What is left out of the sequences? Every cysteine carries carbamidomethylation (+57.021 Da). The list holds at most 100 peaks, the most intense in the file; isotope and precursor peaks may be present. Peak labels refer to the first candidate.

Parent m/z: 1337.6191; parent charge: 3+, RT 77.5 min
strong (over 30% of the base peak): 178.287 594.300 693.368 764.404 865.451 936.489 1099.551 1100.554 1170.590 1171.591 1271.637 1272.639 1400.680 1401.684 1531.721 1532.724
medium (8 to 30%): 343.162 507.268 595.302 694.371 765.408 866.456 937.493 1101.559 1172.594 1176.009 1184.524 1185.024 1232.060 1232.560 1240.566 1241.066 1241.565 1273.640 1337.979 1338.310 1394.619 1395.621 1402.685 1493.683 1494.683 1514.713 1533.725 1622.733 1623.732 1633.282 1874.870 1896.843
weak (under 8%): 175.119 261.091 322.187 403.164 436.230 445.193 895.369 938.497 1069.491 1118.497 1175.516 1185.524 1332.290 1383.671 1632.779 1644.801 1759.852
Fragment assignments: y_1 175.12; y_2 322.19; y_3 436.23; y_4 507.27; y_5 594.30; y_6 693.37; y_7 764.40; y_8 865.45; y_9 936.49; y_10 1099.55; y_11 1170.59; y_12 1271.64; y_13 1400.68; y_14 1531.72; y_15 1644.80; b_4 445.19; b_8 895.37; b_12 1394.62; b_13 1493.68; b_14 1622.73; b_18^2 1069.49; b_21^2 1240.57; b_19-17^2 1118.50; b_20-17^2 1175.52; b_21-17^2 1232.06; internal-ME 261.09; internal-LDN 343.16; internal-ECL 403.16; y_5 M+1 595.30; y_6 M+1 694.37; y_7 M+1 765.41; y_8 M+1 866.46; y_9 M+1 937.49; y_9 M+2 938.50; y_10 M+1 1100.55; y_10 M+2 1101.56; y_11 M+1 1171.59; y_11 M+2 1172.59; b_20-17^2 M+1 1176.01; b_21-17^2 M+1 1232.56; b_21^2 M+1 1241.07; b_21^2 M+2 1241.57; y_12 M+1 1272.64; y_12 M+2 1273.64; b_12 M+1 1395.62; y_13 M+1 1401.68; y_13 M+2 1402.69; b_13 M+1 1494.68; y_14 M+1 1532.72; y_14 M+2 1533.73; b_14 M+1 1623.73
Proposed sequence: LDDTSSEFNTQRVECLELDNLMETAYATAVSANFR
Confidence: confident
Molecular formula: C169H264N46O63S2
Theoretical neutral mass: 4009.8310 Da
Source protein: Succinate dehydrogenase flavoprotein subunit (sdhA, P0AC43)
Protein positions: 499-533
Organism: Escherichia coli
Observed mass: 4009.835 Da

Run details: The sample originates from Escherichia coli. The study develops and validates false-discovery-rate estimation for protein-protein interactions identified by crosslinking mass spectrometry in E. coli. In this dataset, complexes affinity-purified from E. coli K12 strains with endogenously SPA-tagged RpoB, NusG or YacL were crosslinked with the photoactivatable crosslinker sulfo-SDA. Crosslinked peptides were separated by size exclusion and acquired per fraction in duplicate injections to map the binding site of YacL on RNA polymerase. Experimental condition: run type: fraction series; strain: K12; material: affinity pull-down eluate from cell lysate; genotype: SPA-tagged yacL; treatment: anti-FLAG pull-down, bait YacL; extract: sulfo-SDA crosslinked tryptic peptides, peptide size exclusion fraction; fraction: SEC fraction 05. The proteins were cleaved with trypsin. Instrument: Orbitrap Fusion Lumos.